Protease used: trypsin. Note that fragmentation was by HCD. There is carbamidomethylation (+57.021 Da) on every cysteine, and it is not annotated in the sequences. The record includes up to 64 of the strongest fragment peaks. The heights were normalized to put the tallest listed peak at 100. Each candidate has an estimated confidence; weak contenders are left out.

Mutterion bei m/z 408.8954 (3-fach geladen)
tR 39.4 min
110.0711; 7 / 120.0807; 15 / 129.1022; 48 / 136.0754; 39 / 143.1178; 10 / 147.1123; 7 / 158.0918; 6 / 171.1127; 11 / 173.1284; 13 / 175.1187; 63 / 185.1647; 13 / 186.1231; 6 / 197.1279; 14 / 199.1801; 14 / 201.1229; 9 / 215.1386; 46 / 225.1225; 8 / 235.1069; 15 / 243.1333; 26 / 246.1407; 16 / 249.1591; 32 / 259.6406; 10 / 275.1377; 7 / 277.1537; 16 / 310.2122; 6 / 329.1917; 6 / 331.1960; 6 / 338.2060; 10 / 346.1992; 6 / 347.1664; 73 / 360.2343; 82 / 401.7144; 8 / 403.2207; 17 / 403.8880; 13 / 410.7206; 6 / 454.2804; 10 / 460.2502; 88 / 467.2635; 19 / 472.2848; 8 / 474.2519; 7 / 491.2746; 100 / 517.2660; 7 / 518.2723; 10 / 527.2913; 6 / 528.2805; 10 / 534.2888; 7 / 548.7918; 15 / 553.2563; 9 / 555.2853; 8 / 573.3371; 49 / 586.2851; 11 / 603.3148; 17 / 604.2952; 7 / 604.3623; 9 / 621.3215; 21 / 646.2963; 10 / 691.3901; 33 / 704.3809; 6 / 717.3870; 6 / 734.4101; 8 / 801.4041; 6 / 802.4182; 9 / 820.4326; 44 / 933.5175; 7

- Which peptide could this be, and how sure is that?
  KYLESLMGKR, almost certain, 99%

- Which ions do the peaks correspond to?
  immonium Y at 136.0754, y1-NH3 at 158.0918, SL-CO internal at 173.1284, y1 at 175.1187, GK internal at 186.1231, SL internal at 201.1229, LE-CO internal at 215.1386, LE-H2O internal at 225.1225, LE internal at 243.1333, y4 2+ at 246.1407, YL-CO internal at 249.1591, b2-NH3 at 275.1377, YL internal at 277.1537, y6 2+ at 346.1992, y3 at 360.2343, y7-H2O 2+ at 401.7144, precursor-NH3 3+ at 403.2207, y7 2+ at 410.7206, y8 2+ at 467.2635, y4-NH3 at 474.2519, y4 at 491.2746, b4-NH3 at 517.2660, b4 at 534.2888, y9 2+ at 548.7918, b5-H2O at 603.3148, b5-NH3 at 604.2952, y5 at 604.3623, b5 at 621.3215, y6 at 691.3901, b6-NH3 at 717.3870, b6 at 734.4101, y7-H2O at 802.4182, y7 at 820.4326, y8 at 933.5175

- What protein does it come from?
  VIP peptides (VIP, P01282), residues 101 to 110.

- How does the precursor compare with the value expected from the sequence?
  Theoretical m/z = 408.8972, thus error = -4.3 ppm.

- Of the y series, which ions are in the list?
  y1, y3, y4, y5, y6, y7, y8 and y9.

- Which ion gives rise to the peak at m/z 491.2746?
  m/z 491.2746: y4, the last 4 residues (MGKR), charge 1+.